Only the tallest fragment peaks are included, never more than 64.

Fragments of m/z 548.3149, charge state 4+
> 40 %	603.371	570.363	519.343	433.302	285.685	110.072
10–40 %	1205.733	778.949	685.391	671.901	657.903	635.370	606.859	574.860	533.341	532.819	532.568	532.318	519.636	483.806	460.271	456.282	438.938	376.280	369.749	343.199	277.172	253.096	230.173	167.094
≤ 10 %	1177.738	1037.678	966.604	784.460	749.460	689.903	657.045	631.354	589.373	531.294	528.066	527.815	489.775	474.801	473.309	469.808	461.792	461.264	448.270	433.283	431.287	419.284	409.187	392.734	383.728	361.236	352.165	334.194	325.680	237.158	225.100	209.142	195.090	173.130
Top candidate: [TMT6plex]-SRPPVVTVM[Oxidation]GHVDHGK[TMT6plex]
Estimated probability: 0.99
Next best: none
Elemental formula: C90[13C]8H162N26[15N]2O26S
Error: +7.3 ppm
Backbone bonds with an ion: 11 of 15
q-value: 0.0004
Measured neutral mass: 2189.230 Da
Fragment assignments:
* 110.07 = imm(H)
* 167.09 = internal GH-CO
* 195.09 = internal GH
* 225.10 = internal DH-CO
* 230.17 = intact tag
* 237.16 = b2++
* 253.10 = internal DH
* 277.17 = b3-NH3++
* 285.69 = b3++
* 334.19 = y4-H2O++
* 343.20 = y4++
* 352.17 = internal HVD
* 376.28 = y1
* 383.73 = y5-H2O++
* 392.73 = y5++
* 409.19 = internal GHVD
* 433.28 = b6++
* 433.30 = y2
* 456.28 = b2-NH3
* 461.26 = y6++
* 473.31 = b2
* 474.80 = b7-H2O++
* 483.81 = b7++
* 489.78 = y7++
* 532.32 = prec-CH4SO++++
* 532.57 = prec-CH4SO++++ isotope
* 532.82 = prec-CH4SO++++ 2nd isotope
* 533.34 = b8++
* 570.36 = b3
* 606.86 = b9++
* 635.37 = b10++
* 685.39 = y4
* 749.46 = b5-NH3
* 784.46 = y5
* 966.60 = b7
* 1205.73 = b10-CH4SO

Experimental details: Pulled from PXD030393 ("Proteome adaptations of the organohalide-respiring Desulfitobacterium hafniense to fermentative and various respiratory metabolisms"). The sample was obtained from Desulfitobacterium hafniense DCB-2. For digestion, trypsin was used. Fragmentation: HCD; instrument: Orbitrap Fusion Lumos.